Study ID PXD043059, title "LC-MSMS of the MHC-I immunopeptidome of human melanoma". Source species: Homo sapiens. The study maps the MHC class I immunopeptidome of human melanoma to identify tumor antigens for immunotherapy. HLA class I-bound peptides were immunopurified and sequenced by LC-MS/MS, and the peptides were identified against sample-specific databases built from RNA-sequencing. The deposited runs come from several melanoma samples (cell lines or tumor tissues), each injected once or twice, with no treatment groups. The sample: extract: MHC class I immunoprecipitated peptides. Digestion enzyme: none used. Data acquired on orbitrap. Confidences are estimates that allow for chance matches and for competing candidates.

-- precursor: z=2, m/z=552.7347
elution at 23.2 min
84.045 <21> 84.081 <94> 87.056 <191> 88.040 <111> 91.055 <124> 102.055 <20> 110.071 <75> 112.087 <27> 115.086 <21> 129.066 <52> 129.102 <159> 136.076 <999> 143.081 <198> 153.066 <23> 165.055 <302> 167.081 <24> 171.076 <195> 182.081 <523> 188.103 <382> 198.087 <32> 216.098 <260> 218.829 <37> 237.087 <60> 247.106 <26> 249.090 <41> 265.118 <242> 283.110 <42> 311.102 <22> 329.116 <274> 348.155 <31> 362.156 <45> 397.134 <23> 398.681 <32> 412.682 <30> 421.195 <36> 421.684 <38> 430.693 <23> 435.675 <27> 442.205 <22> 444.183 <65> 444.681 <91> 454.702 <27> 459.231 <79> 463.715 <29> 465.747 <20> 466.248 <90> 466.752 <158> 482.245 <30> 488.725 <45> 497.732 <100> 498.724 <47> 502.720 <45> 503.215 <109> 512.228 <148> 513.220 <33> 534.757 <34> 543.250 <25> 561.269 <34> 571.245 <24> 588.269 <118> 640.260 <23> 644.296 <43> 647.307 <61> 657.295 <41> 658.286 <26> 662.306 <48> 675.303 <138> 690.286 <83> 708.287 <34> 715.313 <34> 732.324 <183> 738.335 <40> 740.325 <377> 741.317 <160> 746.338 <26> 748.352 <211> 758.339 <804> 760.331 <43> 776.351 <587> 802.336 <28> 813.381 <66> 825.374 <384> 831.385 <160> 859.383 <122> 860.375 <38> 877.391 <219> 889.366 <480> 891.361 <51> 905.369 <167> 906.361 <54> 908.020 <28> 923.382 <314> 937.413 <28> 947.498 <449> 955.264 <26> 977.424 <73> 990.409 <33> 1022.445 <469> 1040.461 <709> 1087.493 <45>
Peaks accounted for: 84.045 immonium E-H2O, 87.056 a1, 102.055 immonium E, 112.087 immonium R-NH3, 136.076 immonium Y, 182.081 y1, 188.103 a2, 198.087 b2-H2O, 216.098 b2, 249.090 int. TM[Oxidation], 265.118 y2-CH4SO, 311.102 y2-H2O, 329.116 y2, 442.205 b4-NH3, 459.231 b4, 571.245 b5-NH3, 588.269 b5, 647.307 a6, 657.295 b6-H2O, 658.286 b6-NH3, 675.303 b6, 738.335 y6-CH4SO, 748.352 a7, 758.339 b7-H2O, 776.351 b7, 802.336 y6, 825.374 y7-CH4SO, 859.383 b8-CH4SO, 889.366 y7, 905.369 b8-H2O, 906.361 b8-NH3, 923.382 b8, 990.409 y8
Best candidate: NTSRESTM[Oxidation]Y, 99%
Chemical formula: C43H69N13O19S | Monoisotopic mass: 1103.4553 Da | Precursor error: -0.4 ppm | Intensity explained: 52% | Cleavages seen: 8 of 8 | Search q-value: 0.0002